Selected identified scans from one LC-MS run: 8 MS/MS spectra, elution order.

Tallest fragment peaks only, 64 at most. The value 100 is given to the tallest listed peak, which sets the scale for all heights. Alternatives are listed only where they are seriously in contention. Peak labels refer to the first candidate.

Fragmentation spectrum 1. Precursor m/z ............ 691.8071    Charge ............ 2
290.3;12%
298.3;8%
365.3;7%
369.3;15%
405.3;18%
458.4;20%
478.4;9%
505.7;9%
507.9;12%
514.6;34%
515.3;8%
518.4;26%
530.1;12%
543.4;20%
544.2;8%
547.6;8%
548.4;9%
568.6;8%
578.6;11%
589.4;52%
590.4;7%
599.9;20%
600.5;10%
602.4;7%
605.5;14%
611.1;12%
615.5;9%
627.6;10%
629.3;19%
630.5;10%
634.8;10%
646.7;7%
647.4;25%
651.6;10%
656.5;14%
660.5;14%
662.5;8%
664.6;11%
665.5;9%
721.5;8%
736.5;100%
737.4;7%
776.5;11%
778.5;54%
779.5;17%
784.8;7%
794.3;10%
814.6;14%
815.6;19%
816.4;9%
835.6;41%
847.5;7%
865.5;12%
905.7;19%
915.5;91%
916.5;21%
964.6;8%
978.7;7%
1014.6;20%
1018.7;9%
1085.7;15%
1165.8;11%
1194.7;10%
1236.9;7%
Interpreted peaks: y2 +DR at 290.3, y3 +D at 405.3, y4 +L at 518.4, y5 +A at 589.4, y6 +F at 736.5, y7 +V at 835.6, y8 +E at 964.6, y10 +DD at 1194.7, b5 at 548.4, b6 +V at 647.4, b8 +FA at 865.5, b9 +L at 978.7, b6-18 at 629.3, b7-18 at 776.5, b8-18 at 847.5, y5 isotope at 590.4, b6-18 isotope at 630.5, y6 isotope at 737.4
Top hit: TSDDEVFALDDR [confident]
Mods: none
Molecular formula: C57H87N15O25
Calculated monoisotopic mass: 1381.5998 Da
Precursor mass error: -0.1 ppm
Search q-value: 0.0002

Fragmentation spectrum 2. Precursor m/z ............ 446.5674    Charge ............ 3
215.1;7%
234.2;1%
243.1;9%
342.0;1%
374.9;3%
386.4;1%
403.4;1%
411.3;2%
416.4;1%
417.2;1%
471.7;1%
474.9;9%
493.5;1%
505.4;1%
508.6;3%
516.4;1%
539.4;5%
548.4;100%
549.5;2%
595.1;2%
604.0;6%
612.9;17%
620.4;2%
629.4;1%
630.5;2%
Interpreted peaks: y6^2+ at 374.9, y8^2+ +SL at 474.9, y9^2+ +F at 548.4, y10^2+ +E at 612.9, b2 +IE at 243.1, y9-18^2+ at 539.4, y10-18^2+ at 604.0
Top hit: IEFSLKDC[+57.0215]LGR [confident]
Mods: carbamidomethylation on C8
Molecular formula: C58H96N16O18S
Calculated monoisotopic mass: 1336.6809 Da
Precursor mass error: -0.4 ppm
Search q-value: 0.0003

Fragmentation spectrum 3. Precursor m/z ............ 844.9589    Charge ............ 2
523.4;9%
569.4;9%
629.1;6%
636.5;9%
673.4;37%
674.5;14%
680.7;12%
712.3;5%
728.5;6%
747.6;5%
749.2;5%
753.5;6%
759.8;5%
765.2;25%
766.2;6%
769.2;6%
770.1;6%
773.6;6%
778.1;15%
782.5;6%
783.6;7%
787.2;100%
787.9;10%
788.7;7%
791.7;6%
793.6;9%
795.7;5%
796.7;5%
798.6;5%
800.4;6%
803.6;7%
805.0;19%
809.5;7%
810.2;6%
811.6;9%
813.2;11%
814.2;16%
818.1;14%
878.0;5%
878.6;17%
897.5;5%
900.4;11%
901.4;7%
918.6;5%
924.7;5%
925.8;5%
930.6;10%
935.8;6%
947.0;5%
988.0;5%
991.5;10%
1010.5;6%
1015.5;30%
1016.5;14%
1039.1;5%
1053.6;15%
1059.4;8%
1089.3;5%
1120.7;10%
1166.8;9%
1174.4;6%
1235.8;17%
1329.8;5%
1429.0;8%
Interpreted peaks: y4 at 523.4, y5 +L at 636.5, y7 +LE at 878.6, y8 +I at 991.5, y9 +E at 1120.7, y10 +D at 1235.8, b5 at 569.4, b7 +EI at 811.6, b9 +LE at 1053.6, b10 +L at 1166.8, b11 +Y at 1329.8, y11-18^2+ at 673.4
Top hit: [-17.0265]-QLTKDEILELYVNK [confident]
Mods: cyclisation to pyroglutamate on the N-terminus
Molecular formula: C77H125N17O25
Calculated monoisotopic mass: 1687.9033 Da
Precursor mass error: -0.0 ppm
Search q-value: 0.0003

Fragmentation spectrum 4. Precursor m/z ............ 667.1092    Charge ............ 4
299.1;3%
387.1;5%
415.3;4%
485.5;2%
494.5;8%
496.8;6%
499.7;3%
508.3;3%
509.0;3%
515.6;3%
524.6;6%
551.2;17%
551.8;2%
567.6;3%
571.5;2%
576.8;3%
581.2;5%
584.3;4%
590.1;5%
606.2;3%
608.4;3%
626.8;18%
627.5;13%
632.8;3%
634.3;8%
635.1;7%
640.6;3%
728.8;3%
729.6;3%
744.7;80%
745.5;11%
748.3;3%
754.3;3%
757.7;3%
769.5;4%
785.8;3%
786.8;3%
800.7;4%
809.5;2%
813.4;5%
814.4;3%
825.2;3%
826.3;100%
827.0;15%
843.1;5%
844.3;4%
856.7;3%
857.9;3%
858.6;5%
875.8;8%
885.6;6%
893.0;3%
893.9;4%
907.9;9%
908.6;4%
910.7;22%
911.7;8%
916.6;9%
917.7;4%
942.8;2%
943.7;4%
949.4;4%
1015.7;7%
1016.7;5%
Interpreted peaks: y5 at 571.5, y8 +PEL at 910.7, y13^2+ at 744.7, y14^2+ +Y at 826.3, y14^3+ at 551.2, y15^2+ +V at 875.8, b7 at 769.5, b8 +F at 916.6, b9 +V at 1015.7, y8 isotope at 911.7, b8 isotope at 917.7, b9 isotope at 1016.7
Top hit: LKQANVDFVYYGGYHPELGLILR [fairly confident]
Mods: none
Molecular formula: C126H189N31O33
Calculated monoisotopic mass: 2664.4064 Da
Precursor mass error: +0.5 ppm
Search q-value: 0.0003

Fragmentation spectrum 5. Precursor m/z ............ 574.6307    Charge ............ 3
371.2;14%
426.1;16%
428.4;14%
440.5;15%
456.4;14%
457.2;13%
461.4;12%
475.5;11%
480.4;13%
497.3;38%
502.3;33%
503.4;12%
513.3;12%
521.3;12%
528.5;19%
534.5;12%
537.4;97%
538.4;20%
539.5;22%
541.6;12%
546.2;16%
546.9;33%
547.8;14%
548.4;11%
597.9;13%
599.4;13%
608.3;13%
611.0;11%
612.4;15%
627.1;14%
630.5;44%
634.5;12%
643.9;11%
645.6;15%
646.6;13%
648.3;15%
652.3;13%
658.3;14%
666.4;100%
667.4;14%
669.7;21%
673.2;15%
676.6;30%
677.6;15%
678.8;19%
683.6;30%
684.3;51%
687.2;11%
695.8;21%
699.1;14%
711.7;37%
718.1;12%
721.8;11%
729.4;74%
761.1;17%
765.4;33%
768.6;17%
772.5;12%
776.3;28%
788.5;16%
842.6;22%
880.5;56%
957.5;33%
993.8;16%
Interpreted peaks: y4 at 480.4, y5 +G at 537.4, y6 +E at 666.4, y7 +V at 765.4, y8 +D at 880.5, y9^2+ +I at 497.3, y10^2+ +V at 546.9, y12^2+ +GA at 611.0, y13^2+ +M at 676.6, y14^2+ +A at 711.7, y15^2+ +E at 776.3, b4 at 371.2, b5 +M at 502.3, b7 +GA at 630.5, b8 +V at 729.4, b10 +ID at 957.5, b16^2+ at 788.5, b7-18 at 612.4, b5 isotope at 503.4, y5 isotope at 538.4, y6 isotope at 667.4
Top hit: GLEAMGAVIDVEGGYIK [confident]
Mods: none
Molecular formula: C76H124N18O25S
Calculated monoisotopic mass: 1720.8706 Da
Precursor mass error: -0.2 ppm
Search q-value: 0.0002

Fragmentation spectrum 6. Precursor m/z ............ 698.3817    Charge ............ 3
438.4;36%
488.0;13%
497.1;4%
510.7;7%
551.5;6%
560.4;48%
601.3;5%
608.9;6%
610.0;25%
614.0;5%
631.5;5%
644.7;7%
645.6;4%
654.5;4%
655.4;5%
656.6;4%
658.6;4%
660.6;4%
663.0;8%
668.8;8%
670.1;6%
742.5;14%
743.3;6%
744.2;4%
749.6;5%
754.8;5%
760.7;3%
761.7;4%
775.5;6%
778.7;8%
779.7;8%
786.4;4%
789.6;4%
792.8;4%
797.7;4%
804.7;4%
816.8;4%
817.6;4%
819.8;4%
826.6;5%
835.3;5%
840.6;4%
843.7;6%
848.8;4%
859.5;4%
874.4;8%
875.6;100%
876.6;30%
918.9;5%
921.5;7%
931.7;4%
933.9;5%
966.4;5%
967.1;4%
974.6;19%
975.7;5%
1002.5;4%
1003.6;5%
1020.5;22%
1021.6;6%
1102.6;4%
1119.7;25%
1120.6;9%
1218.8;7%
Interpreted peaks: y8 at 875.6, y8^2+ at 438.4, y9 +V at 974.6, y9^2+ at 488.0, b9 at 921.5, b10 +V at 1020.5, b11 +V at 1119.7, b11^2+ at 560.4, b12 +V at 1218.8, b12^2+ at 610.0, y8 isotope at 876.6, y9 isotope at 975.7, b10 isotope at 1021.6, b11 isotope at 1120.6
Top hit: LLTGNSGYDVVVPSNVFLAK [fairly confident]
Mods: none
Molecular formula: C96H153N23O29
Calculated monoisotopic mass: 2092.1205 Da
Precursor mass error: +1.3 ppm
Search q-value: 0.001

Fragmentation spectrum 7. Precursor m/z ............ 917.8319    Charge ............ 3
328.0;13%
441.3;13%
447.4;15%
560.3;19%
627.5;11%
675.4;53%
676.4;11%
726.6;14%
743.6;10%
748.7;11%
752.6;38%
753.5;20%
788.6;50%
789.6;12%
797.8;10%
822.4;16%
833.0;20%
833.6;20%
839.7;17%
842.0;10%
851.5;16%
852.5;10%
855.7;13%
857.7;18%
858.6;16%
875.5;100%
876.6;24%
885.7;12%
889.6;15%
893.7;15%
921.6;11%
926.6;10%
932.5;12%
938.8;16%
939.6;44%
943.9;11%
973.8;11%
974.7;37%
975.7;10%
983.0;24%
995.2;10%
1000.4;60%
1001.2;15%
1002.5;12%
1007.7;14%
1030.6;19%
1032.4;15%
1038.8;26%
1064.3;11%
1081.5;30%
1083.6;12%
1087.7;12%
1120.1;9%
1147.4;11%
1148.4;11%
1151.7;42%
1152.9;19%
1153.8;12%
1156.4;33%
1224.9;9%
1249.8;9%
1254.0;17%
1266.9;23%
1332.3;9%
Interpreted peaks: y4 at 447.4, y5 +I at 560.3, y6 +D at 675.4, y7 +I at 788.6, y8 +S at 875.5, y9 +V at 974.7, y10 +L at 1087.7, y14^2+ at 743.6, y16^2+ +ID at 857.7, y21^2+ at 1064.3, y23^2+ +PS at 1156.4, b4 at 441.3, b10 at 939.6, b11 +V at 1038.8, b12 +I at 1151.7, b13 +D at 1266.9, b16^2+ +PTE at 797.8, b17^2+ +A at 833.0, b18^2+ +L at 889.6, b20^2+ +VS at 983.0, b25^2+ at 1254.0, b10-18 at 921.6, b20-18^2+ at 973.8, y6 isotope at 676.4, y7 isotope at 789.6, y8 isotope at 876.6, y9 isotope at 975.7, b12 isotope at 1152.9
Top hit: VVELPSGGSIVIDPTEALVSIDINSAR [confident]
Mods: none
Molecular formula: C120H203N31O42
Calculated monoisotopic mass: 2750.4702 Da
Precursor mass error: +1.3 ppm
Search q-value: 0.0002

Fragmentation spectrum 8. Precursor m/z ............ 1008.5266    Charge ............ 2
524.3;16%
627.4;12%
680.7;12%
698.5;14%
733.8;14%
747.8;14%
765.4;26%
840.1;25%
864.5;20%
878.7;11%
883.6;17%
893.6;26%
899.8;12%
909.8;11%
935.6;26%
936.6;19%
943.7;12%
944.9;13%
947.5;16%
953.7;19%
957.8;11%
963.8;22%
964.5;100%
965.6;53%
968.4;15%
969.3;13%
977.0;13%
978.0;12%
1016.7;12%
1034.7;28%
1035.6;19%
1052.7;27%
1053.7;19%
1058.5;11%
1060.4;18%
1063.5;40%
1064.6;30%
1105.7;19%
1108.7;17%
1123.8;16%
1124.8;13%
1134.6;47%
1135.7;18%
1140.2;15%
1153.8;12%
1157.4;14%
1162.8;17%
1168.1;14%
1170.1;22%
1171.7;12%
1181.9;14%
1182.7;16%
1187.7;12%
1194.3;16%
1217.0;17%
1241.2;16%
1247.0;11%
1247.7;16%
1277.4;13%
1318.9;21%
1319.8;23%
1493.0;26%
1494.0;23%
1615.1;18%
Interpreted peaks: y4 at 524.3, y6 +QL at 765.4, y7 +Q at 893.6, y8 +A at 964.5, y9 +V at 1063.5, y10 +A at 1134.6, y11 +L at 1247.7, y12 +A at 1318.9, b7 at 698.5, b10 +ALA at 953.7, b11 +V at 1052.7, b12 +A at 1123.8, b15 +QQL at 1493.0, y8-17 at 947.5, b9-18 at 864.5, b10-18 at 935.6, b11-18 at 1034.7, b12-18 at 1105.7, b10-18 isotope at 936.6, y8 isotope at 965.6, b11-18 isotope at 1035.6, b11 isotope at 1053.7, y9 isotope at 1064.6, b12 isotope at 1124.8, y10 isotope at 1135.7, b15 isotope at 1494.0
Top hit: TETAPVVALAVAQQLWGDF [fairly confident]
Mods: none
Molecular formula: C93H142N22O28
Calculated monoisotopic mass: 2015.0364 Da
Precursor mass error: +1.1 ppm
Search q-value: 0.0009

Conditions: Protein cleavage by trypsin. MS2 resolution: low (0.5 m/z tolerance).